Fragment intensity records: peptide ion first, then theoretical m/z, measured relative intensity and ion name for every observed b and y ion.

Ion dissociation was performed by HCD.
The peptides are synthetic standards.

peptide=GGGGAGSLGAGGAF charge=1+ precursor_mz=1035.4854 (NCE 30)
229.093[15] b4|237.123[17] y2
300.130[54] b5|351.166[50] y4
357.152[31] b6|422.203[21] y5
444.184[71] b7|479.225[100] y6
557.268[71] b8|592.309[71] y7
614.289[46] b9|685.326[38] b10
799.369[21] b12|870.406[31] b13

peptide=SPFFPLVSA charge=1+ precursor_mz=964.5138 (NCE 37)
177.087[11] y2|185.092[66] b2
276.155[10] y3|332.160[100] b3
389.239[2] y4|479.229[19] b4
486.292[12] y5|576.282[5] b5
633.361[1] y6|689.366[2] b6

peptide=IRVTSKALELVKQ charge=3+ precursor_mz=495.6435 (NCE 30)
147.076[100] y1|270.192[2] b2
275.171[29] y2|343.221[4] b6²⁺
365.229[3] y6²⁺|374.240[8] y3
378.740[24] b7²⁺|400.747[2] y7²⁺
435.282[15] b8²⁺|470.309[9] b4
487.324[12] y4|499.803[12] b9²⁺
556.345[21] b10²⁺|605.880[22] b11²⁺
616.366[20] y5|669.927[12] b12²⁺
685.436[21] b6|729.451[11] y6
756.473[9] b7|800.488[10] y7
869.557[4] b8|998.599[4] b9
1111.683[4] b10|1210.752[4] b11

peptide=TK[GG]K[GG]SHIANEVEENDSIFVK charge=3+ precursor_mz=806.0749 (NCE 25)
147.113[18] y1|197.128[7] y3²⁺
246.181[14] y2|344.193[19] b2
393.250[25] y3|405.714[10] b5²⁺
462.257[24] b6²⁺|497.775[28] b7²⁺
554.797[13] b8²⁺|586.331[13] b3
593.366[14] y5|619.318[73] b9²⁺
668.852[63] b10²⁺|708.393[18] y6
733.373[24] b11²⁺|797.895[26] b12²⁺
810.422[10] b5|822.436[26] y7
872.431[10] y15²⁺|915.947[8] y16²⁺
923.506[11] b6|951.478[42] y8
994.543[14] b7|1012.488[20] b16²⁺
1037.016[44] y17²⁺|1080.521[100] y9
1086.022[12] b17²⁺|1135.556[9] b18²⁺
1179.589[43] y10|1308.632[10] y11
1422.675[11] y12|1493.712[12] y13

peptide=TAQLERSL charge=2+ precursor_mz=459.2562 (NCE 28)
132.102[35] y1|173.092[100] b2
219.134[5] y2|301.151[11] b3
373.214[5] y6²⁺|375.235[12] y3
504.278[25] y4|617.362[58] y5
745.420[69] y6|786.410[24] b7
816.457[8] y7